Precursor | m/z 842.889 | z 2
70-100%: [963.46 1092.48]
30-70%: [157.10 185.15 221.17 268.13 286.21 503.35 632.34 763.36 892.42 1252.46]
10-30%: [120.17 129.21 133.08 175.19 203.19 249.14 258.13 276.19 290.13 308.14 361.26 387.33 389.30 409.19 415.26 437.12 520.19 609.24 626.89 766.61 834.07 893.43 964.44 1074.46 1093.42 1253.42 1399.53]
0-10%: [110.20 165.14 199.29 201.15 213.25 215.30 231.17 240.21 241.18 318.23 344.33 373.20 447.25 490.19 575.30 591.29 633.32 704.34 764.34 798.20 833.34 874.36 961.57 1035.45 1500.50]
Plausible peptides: {"ALTFC(+57.02)EAEMENLTR": 0.99}
Elemental formula: C70H113N19O25S2; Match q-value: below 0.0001; Neutral mass: 1683.763 Da; Stretches of unproven order: A1-L2
Ion assignments:
* 120.17 = F immonium
* 157.10 = a2+
* 175.19 = y1+
* 185.15 = b2+
* 258.13 = a3+ or y2-H2O+
* 268.13 = b3-H2O+
* 276.19 = y2+
* 286.21 = b3+
* 389.30 = y3+
* 415.26 = b4-H2O+
* 503.35 = y4+
* 575.30 = b5-H2O+
* 626.89 = y10++
* 632.34 = y5+
* 633.32 = y5+ iso1
* 704.34 = b6-H2O+
* 763.36 = y6+
* 764.34 = y6+ iso1
* 834.07 = precursor-H2O++
* 874.36 = y7-H2O+
* 892.42 = y7+
* 893.43 = y7+ iso1
* 963.46 = y8+
* 964.44 = y8+ iso1
* 1035.45 = b9-H2O+
* 1074.46 = y9-H2O+
* 1092.48 = y9+
* 1093.42 = y9+ iso1
* 1252.46 = y10+
* 1253.42 = y10+ iso1
* 1399.53 = y11+
* 1500.50 = y12+

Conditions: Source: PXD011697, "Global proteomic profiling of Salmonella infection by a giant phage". The specimen is from Salmonella phage SPN3US. Recorded for this sample: material: cells; medium: M9CA medium with glucose. For digestion, trypsin was used. Acquisition instrument: Orbitrap Fusion Lumos. Fragment tolerance: 0.5 m/z.